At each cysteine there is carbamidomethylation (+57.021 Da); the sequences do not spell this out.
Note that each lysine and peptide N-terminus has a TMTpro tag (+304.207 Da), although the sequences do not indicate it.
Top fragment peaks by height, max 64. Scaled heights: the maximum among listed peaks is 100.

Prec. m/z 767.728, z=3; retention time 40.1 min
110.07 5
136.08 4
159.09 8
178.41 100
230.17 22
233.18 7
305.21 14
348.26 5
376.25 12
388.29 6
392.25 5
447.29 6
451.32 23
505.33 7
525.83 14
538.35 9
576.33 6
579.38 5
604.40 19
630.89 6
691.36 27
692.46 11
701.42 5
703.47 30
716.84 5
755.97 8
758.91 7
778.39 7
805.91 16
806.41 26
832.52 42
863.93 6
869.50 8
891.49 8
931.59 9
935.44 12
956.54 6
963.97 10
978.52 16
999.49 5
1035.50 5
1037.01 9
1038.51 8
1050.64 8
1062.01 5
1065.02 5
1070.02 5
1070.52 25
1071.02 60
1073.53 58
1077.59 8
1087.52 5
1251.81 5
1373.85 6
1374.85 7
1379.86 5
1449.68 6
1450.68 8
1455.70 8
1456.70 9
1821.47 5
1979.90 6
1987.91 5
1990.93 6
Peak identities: no ion series assigned
Best match: none found
Measured neutral mass: 2300.162 Da

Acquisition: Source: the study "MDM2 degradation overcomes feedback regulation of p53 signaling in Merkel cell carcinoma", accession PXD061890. Biological source: Homo sapiens. Proteolysis: trypsin. Note that the data were acquired on Orbitrap Fusion Lumos with HCD fragmentation.